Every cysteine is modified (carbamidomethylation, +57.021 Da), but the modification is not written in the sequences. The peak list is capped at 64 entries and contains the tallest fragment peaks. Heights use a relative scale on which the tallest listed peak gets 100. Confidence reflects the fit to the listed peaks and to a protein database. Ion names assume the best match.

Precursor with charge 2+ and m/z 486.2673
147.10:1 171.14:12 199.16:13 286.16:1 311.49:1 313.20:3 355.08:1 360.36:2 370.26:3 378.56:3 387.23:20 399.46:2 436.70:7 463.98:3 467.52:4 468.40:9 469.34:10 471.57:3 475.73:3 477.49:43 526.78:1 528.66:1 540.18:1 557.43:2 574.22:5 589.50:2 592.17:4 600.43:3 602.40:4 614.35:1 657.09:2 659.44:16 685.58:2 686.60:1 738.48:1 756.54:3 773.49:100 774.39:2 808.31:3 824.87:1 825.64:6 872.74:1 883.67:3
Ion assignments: 171.14 -> a2+ | 199.16 -> b2+ | 313.20 -> b3+ | 360.36 -> y3+ | 370.26 -> b4+ | 387.23 -> y7++ | 477.49 -> parent-H2O++ | 602.40 -> y5+ | 659.44 -> y6+ | 756.54 -> y7-NH3+ | 773.49 -> y7+ | 774.39 -> y7+ isotope | 825.64 -> b8+
Best hit: VVNGNQNVK (prob. 99%)
Mods: none | Formula: C40H70N14O14 | Precursor mass error: +0.5 ppm | Intensity explained: 73% | Protein match: Catabolite control protein A (ccpA, P67655) | Position in protein: 22-30 | Organism: Staphylococcus aureus | Measured neutral mass: 970.520 Da

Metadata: The sample originates from Staphylococcus aureus subsp. aureus str. Newman. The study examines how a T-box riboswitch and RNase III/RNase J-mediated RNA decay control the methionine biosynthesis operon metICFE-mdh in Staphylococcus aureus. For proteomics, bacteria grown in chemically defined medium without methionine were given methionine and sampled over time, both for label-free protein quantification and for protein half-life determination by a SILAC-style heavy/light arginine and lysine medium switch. Experimental condition: strain: Newman; material: cells; medium: chemically defined medium without methionine; treatment: methionine addition after methionine deprivation; dose: 10 mM methionine. The proteins were cleaved with trypsin. Fragments were measured at unit resolution, so match them within 0.5 m/z.